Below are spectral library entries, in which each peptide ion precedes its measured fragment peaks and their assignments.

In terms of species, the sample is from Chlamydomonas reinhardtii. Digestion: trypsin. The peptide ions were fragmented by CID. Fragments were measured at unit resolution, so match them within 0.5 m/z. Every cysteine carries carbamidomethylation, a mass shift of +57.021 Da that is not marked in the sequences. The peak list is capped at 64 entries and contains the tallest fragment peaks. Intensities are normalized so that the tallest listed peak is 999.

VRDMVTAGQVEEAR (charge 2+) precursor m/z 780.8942
1316.63 (144) = b12 iso1;
1315.65 (276) = b12;
1306.58 (110) = y12 iso1;
1305.65 (172) = y12;
1287.65 (81) = y12-18 or a12;
1190.60 (139) = y11;
1187.53 (70) = b11 iso1;
1186.61 (149) = b11;
1143.50 (118);
1142.58 (204);
1041.55 (116) = y10-18;
985.48 (164);
984.51 (374);
961.53 (70) = y9 iso1;
960.48 (166) = y9;
958.52 (69) = b9;
914.52 (70);
913.46 (174);
859.44 (99) = y8;
813.43 (74);
812.44 (163) = b8-18;
772.85 (107);
771.98 (999) = prec-18(2+);
771.10 (145);
768.35 (121);
767.38 (200);
766.77 (291);
764.43 (87);
763.38 (686);
762.45 (575);
759.00 (275);
758.06 (187);
754.32 (111);
750.41 (156);
749.27 (215);
745.41 (172);
744.45 (75);
742.47 (91);
741.38 (164);
737.13 (91);
736.30 (90);
735.41 (98);
732.31 (160);
731.39 (236) = y6;
730.40 (76);
724.13 (131);
722.41 (73) = y13-18(2+);
716.46 (539);
707.81 (86);
707.08 (86);
702.39 (103) = b6;
699.08 (101);
695.03 (98);
670.88 (96);
657.37 (72);
652.36 (122);
651.54 (112);
648.27 (119);
642.97 (166);
627.37 (181);
577.11 (74);
562.89 (109);
559.15 (84);
419.13 (178)
Confidence: 99%

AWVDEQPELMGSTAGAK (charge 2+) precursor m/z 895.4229
1434.80 (46) = y14 iso1;
1433.70 (122) = y14;
1405.85 (49);
1404.76 (87);
1403.68 (59);
1319.66 (38) = y13 iso1;
1318.65 (82) = y13;
1317.68 (72);
1316.67 (183);
1315.66 (152);
1229.61 (90);
1228.64 (83);
1200.59 (46) = b10 iso1;
1199.51 (85) = b10;
1190.59 (70) = y12 iso1;
1189.59 (189) = y12;
1181.48 (71) = b10-18;
1163.64 (38);
1131.49 (117);
1130.57 (314);
1129.55 (318);
1068.53 (72) = b9;
1063.59 (50);
1062.52 (272) = y11 iso1;
1061.56 (999) = y11;
1040.58 (72);
1039.59 (73);
993.51 (137);
992.48 (170);
886.35 (85) = prec-18(2+);
885.75 (87);
878.39 (70);
877.40 (136);
876.26 (41);
866.55 (49);
865.43 (88);
864.43 (99);
845.36 (38);
835.49 (48) = y9;
803.54 (45);
797.54 (47);
796.42 (59);
789.45 (58);
788.70 (215);
780.34 (76);
779.49 (39);
767.09 (84) = y15(2+);
750.41 (90);
749.39 (115);
730.31 (59) = b6 iso1;
729.32 (235) = b6;
722.33 (110) = y8;
716.03 (41);
715.16 (111);
711.36 (40) = b6-18;
659.15 (43);
658.36 (53);
601.30 (83) = b5;
591.26 (164) = y7;
565.39 (91);
548.27 (68);
528.33 (64);
472.24 (47) = b4;
385.16 (78)
Confidence: 99%

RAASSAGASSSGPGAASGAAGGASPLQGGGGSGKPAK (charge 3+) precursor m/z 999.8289
1845.98 (188) = b24 iso1;
1844.98 (139) = b24;
1573.85 (187) = b20 iso1;
1572.87 (175) = b20;
1501.82 (169) = b19;
1497.75 (149) = y18 iso1;
1496.83 (344) = y18;
1426.75 (254) = y17 iso1;
1425.78 (659) = y17;
1373.76 (226) = b17;
1368.77 (206) = y16;
1311.74 (179) = y15;
1287.72 (165) = b16 iso1;
1286.61 (338) = b16;
1241.71 (220) = y14 iso1;
1240.75 (542) = y14;
1216.63 (170) = b15 iso1;
1215.54 (200) = b15;
1154.69 (322) = y13 iso1;
1153.71 (876) = y13;
1144.59 (143) = b14;
990.48 (340) = b12;
987.85 (211);
982.47 (382);
981.49 (999);
980.14 (316);
978.95 (155);
972.37 (234);
971.42 (186) = b25(2+);
969.49 (128);
967.70 (162);
966.72 (243);
964.92 (172);
963.84 (415);
963.07 (171);
962.25 (296);
958.76 (188);
956.10 (186) = y24(2+);
955.17 (140);
951.56 (220);
950.49 (205);
944.39 (196);
943.53 (161) = y11;
933.55 (271) = b11;
926.41 (218);
923.15 (167) = b24(2+);
919.10 (147);
905.78 (154);
901.58 (179);
892.02 (247) = y22(2+);
879.78 (141) = b23(2+);
856.58 (184) = y21(2+);
846.40 (153) = b10;
816.40 (221) = y10 iso1;
815.52 (467) = y10;
759.51 (188) = b9;
749.06 (176) = y18(2+);
742.54 (136);
713.46 (134) = y17(2+);
684.90 (127) = y16(2+);
673.40 (127) = b8 iso1;
672.33 (245) = b8;
577.27 (161);
544.41 (151) = b6 or b13(2+)
Confidence: 99%

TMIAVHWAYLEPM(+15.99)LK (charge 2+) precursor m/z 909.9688
1473.75 (40) = y12;
1402.70 (69) = y11;
1317.64 (92);
1316.67 (304) = b11 iso1;
1315.70 (383) = b11;
1305.76 (66);
1304.68 (268) = y10 iso1;
1303.70 (318) = y10;
1259.05 (39);
1240.71 (68);
1239.75 (56);
1187.67 (85) = b10 iso1;
1186.68 (139) = b10;
1179.69 (81);
1178.69 (44);
1168.67 (41);
1167.59 (190) = y9 iso1;
1166.61 (286) = y9;
1147.58 (47);
1146.63 (56);
1103.64 (52);
1102.64 (72);
1079.65 (44);
1074.67 (50) = b9 iso1;
1073.64 (110) = b9;
1045.60 (38) = a9;
982.61 (43);
981.50 (192) = y8 iso1;
980.52 (307) = y8;
965.53 (70);
958.74 (96);
953.03 (68);
901.96 (40);
900.94 (142) = prec-18(2+);
893.34 (38);
892.52 (47);
879.12 (190);
878.24 (999);
866.44 (50);
846.47 (65);
845.45 (108);
840.38 (97) = b7 iso1;
839.35 (174) = b7;
837.37 (47);
824.55 (41);
811.37 (49);
793.99 (131) = y13(2+);
767.38 (55);
764.39 (53);
763.45 (62);
746.41 (74) = y6;
737.52 (61) = y12(2+);
701.99 (50) = y11(2+);
654.34 (40) = b6 iso1;
653.25 (189) = b6;
652.30 (102) = y10(2+);
633.33 (64) = y5;
615.35 (40) = y5-18;
608.37 (46);
516.28 (53) = b5;
505.32 (53) = y4 iso1;
504.25 (295) = y4;
440.26 (116);
417.17 (47) = b4
Confidence: 99%

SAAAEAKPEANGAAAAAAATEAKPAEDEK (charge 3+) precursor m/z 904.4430
1607.85 (104);
1283.71 (161);
1260.61 (116) = y12 iso1;
1259.62 (118) = y12;
1219.79 (405);
1219.00 (427) = b27(2+);
1189.71 (96) = y11 iso1;
1188.61 (111) = y11;
1142.70 (121);
1141.92 (165) = y24(2+);
1120.66 (104);
1119.57 (185);
1118.52 (193);
1117.61 (173) = y10;
1106.30 (144) = y23(2+);
1043.21 (707);
1042.31 (999) = y22(2+);
1034.26 (84);
1033.36 (89);
896.45 (96);
895.58 (159);
892.92 (95);
891.81 (127);
888.36 (375) = y8 iso1;
887.49 (829) = y8;
886.76 (399);
886.00 (253);
884.98 (86);
883.23 (147);
882.21 (124);
878.59 (87);
877.60 (242);
876.57 (118);
875.63 (95);
874.59 (107);
873.54 (156);
872.62 (121);
871.65 (108);
870.56 (135);
868.96 (110);
866.74 (92);
865.68 (99);
862.83 (83);
861.69 (120);
860.50 (113);
859.71 (88);
856.42 (319);
855.52 (137) = b9;
852.02 (163) = y27(3+);
848.04 (170);
846.95 (115);
841.45 (114);
840.34 (169);
817.48 (88) = y7 iso1;
816.43 (129) = y7;
809.17 (92);
804.47 (171);
802.34 (81);
763.29 (116);
691.53 (99) = b16(2+);
689.22 (154) = y6 iso1;
688.26 (272) = y6;
655.99 (97) = b15(2+);
501.21 (90) = b6
Confidence: 99%